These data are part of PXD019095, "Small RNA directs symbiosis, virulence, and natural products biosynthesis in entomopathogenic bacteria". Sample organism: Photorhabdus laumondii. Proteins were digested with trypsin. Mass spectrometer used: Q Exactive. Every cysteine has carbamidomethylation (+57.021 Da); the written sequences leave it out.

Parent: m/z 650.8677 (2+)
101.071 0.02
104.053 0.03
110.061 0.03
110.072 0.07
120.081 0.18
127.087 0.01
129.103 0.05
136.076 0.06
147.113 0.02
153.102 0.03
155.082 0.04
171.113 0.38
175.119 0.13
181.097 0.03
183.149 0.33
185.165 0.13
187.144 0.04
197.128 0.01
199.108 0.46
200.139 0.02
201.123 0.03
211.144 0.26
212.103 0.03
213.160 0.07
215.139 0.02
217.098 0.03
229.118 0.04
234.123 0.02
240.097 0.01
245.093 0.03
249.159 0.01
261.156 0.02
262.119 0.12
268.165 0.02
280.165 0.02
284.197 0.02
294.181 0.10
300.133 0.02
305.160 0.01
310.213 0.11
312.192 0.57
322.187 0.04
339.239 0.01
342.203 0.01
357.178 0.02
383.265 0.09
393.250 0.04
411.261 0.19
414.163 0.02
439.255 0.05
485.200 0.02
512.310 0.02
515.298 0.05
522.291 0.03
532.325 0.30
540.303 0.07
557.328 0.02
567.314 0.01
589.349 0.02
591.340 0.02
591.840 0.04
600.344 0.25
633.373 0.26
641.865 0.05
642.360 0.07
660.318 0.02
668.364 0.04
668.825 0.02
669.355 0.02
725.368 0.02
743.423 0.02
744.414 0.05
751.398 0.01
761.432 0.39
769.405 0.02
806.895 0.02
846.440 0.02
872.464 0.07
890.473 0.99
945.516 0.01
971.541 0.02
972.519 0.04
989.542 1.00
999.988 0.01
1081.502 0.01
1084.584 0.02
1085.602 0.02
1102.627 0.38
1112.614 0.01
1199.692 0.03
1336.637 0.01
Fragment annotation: 101.071 -> Imm-Q; 120.081 -> Imm-F; 171.113 -> a2; 175.119 -> y1; 181.097 -> b2-H2O; 183.149 -> internal PI-CO; 185.165 -> internal IV-CO; 199.108 -> b2; 201.123 -> internal VE-CO; 211.144 -> internal PI; 213.160 -> internal IV; 229.118 -> internal VE; 261.156 -> internal LF; 284.197 -> a3; 294.181 -> b3-H2O; 305.160 -> y2-NH3; 310.213 -> internal PIV; 312.192 -> b3; 322.187 -> y2; 342.203 -> internal IVE; 357.178 -> internal VEQ; 383.265 -> a4; 393.250 -> b4-H2O; 411.261 -> b4; 439.255 -> internal PIVE; 512.310 -> a5; 515.298 -> y4-NH3; 522.291 -> b5-H2O; 532.325 -> y4; 540.303 -> b5; 567.314 -> internal PIVEQ; 591.340 -> y10-H2O++; 600.344 -> y10++; 633.373 -> y5; 641.865 -> parent-H2O++; 642.360 -> parent-NH3++; 668.364 -> b6; 743.423 -> y6-H2O; 751.398 -> b7-H2O; 761.432 -> y6; 769.405 -> b7; 872.464 -> y7-H2O; 890.473 -> y7; 971.541 -> y8-H2O; 972.519 -> y8-NH3; 989.542 -> y8; 1085.602 -> y9-NH3; 1102.627 -> y9
Interpretation: TPIVEQTPLFR
Match confidence: very strong, 99%
PTMs: none
Elemental formula: C60H97N15O17
Theoretical neutral mass: 1299.7187 Da
Error: +1.7 ppm
Share of listed intensity explained: 87%
Species: Photorhabdus laumondii
Precursor neutral mass: 1299.721 Da
Order not fixed by the main ion series: P8-L9